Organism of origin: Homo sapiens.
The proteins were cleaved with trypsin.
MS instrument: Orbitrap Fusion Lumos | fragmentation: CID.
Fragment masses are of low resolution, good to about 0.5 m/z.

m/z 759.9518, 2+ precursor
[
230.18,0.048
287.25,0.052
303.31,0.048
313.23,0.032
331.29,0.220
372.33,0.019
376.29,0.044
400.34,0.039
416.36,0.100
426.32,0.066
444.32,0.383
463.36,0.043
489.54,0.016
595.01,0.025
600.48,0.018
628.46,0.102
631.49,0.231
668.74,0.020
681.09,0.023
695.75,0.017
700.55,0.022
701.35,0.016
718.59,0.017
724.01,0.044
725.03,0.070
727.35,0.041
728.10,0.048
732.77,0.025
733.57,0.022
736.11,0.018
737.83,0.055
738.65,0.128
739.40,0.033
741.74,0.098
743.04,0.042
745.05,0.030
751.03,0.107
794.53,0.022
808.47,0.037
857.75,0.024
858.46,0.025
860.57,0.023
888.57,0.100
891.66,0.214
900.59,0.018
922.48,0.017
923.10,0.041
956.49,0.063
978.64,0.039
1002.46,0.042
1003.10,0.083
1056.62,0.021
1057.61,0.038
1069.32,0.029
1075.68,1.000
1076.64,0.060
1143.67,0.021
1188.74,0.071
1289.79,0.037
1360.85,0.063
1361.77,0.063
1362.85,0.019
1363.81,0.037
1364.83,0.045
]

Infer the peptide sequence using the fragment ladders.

A neutral mass of 1517.889 Da follows from the precursor at m/z 759.9518 with charge 2+.

y series | from C-terminus | start H2O + H+ (19.018):
y1 376.29: +357.27 = K(+229.16)
y2 463.36: +87.07 = S
y4 631.49: +168.13 = perhaps A + P (order unknown)
y5 794.53: +163.04 = Y
y6 891.66: +97.13 = P
y7 978.64: +86.98 = S
y8 1075.68: +97.04 = P
y9 1188.74: +113.06 = L/I
Subtract the last y ion from the whole peptide (MH+): 330.16 = T with the terminal +229.16

Start at 1.007 (a proton) and follow the b series from the N-terminus:
b1 331.29: +330.28 = T with the terminal +229.16
b2 444.32: +113.03 = L/I
b4 628.46: +184.14 = perhaps A + L/I, or P + S (order unknown)
b6 888.57: +260.11 = perhaps E + M, or F + L/I, or L/I + M(+15.99), or P + Y (order unknown)
b8 1056.62: +168.05 = perhaps A + P (order unknown)
b9 1143.67: +87.05 = S
Final b -> MH+ less water: 357.22 = K(+229.16)

What the steps support is [TMT6plex]-TLPSPY<gap 168.05>SK[TMT6plex]; they leave the rest open. L = Leu or Ile.

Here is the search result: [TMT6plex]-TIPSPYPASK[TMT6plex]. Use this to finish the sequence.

Gap 168.05 -> PA (168.090)
Peptide mass: 1517.886 Da (calculated).

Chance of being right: 99%
Peak assignments: 1075.68 [y(8)] | 444.32 [b(2)] | 631.49 [y(4)] | 331.29 [b(1)] | 891.66 [y(6)] | 751.03 [precursor-H2O++] | 628.46 [b(4)] | 416.36 [a(2)] | 888.57 [b(6)] | 1188.74 [y(9)] | 426.32 [b(2)-H2O] | 1076.64 [y(8) 13C] | 303.31 [a(1)] | 376.29 [y(1)] | 463.36 [y(2)] | 978.64 [y(7)] | 1057.61 [y(8)-H2O] | 595.01 [y(9)++] | 860.57 [a(6)] | 794.53 [y(5)] | 1056.62 [b(8)] | 1143.67 [b(9)] | 600.48 [a(4)]